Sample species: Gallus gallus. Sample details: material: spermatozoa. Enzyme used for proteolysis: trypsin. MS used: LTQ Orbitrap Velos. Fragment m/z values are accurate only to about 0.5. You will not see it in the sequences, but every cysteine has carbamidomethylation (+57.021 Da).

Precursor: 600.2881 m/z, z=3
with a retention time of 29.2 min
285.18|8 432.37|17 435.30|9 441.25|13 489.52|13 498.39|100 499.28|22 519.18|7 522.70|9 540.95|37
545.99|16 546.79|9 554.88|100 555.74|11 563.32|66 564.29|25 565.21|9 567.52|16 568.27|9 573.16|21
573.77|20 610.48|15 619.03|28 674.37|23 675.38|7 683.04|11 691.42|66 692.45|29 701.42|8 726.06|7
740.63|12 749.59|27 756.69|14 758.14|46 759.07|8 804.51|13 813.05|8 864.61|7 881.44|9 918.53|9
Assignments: 435.30: y3 +M(ox)LR, 563.32: y4 +Q, 691.42: y5 +Q, 804.51: y6 +L, 918.53: y7 +N, 567.52: y9²⁺ +SQ, 758.14: y12²⁺ +PHF, 285.18: b2 +M(ox)H, 519.18: b4 +PH, 881.44: b7 +FSQ, 441.25: b7²⁺, 498.39: b8²⁺ +N, 554.88: b9²⁺ +L, 619.03: b10²⁺ +Q, 683.04: b11²⁺ +Q, 756.69: b12²⁺ +M(ox), 813.05: b13²⁺ +L, 432.37: b7-H2O²⁺, 564.29: y4 iso1, 692.45: y5 iso1
Best match: M(ox)HPHFSQNLQQM(ox)LR
Confidence in the match: firm, 98%
Backbone bonds with an ion: 10 of 13
Taxon: Gallus gallus
Observed mass: 1797.842 Da
Residues whose order the peaks leave open: M1-H2, P3-H4, S6-Q7